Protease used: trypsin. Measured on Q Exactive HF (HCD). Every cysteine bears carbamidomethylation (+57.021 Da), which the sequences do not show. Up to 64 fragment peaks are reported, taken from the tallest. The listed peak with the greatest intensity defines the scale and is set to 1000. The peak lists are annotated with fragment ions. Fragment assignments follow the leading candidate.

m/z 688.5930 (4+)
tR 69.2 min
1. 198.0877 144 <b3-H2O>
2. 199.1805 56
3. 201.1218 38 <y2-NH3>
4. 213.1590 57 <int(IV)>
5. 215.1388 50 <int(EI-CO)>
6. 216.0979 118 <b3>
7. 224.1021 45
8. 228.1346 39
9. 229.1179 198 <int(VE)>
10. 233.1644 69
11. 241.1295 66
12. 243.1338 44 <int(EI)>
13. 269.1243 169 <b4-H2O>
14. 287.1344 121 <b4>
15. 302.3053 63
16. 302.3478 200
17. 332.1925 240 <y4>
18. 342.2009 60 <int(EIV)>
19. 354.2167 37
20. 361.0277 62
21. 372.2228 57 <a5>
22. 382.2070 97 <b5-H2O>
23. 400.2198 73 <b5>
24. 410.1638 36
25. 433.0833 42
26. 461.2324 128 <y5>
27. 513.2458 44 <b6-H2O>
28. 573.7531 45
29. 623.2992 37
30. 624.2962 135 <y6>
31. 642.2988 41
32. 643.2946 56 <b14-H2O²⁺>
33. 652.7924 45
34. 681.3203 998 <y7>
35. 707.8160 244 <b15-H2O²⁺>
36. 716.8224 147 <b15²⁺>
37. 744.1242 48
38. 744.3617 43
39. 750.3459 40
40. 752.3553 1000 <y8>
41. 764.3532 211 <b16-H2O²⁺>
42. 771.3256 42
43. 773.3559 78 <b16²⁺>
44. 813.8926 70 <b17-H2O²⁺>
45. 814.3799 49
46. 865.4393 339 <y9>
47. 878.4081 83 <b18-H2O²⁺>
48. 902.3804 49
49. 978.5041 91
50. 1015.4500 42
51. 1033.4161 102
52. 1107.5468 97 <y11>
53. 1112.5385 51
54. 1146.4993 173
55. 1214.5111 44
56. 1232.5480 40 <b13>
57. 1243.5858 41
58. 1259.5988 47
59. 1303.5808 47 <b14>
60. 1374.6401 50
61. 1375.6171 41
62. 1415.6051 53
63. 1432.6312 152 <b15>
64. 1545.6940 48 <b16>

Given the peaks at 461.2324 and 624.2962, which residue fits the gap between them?
The step is 163.0638; tyrosine (Y) has residue mass 163.0633 and matches it.

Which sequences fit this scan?
GGTALMMAAAHGYAEIVELLAGYEGGAK, confident, 99%

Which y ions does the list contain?
y4, y5, y6, y7, y8, y9 and y11.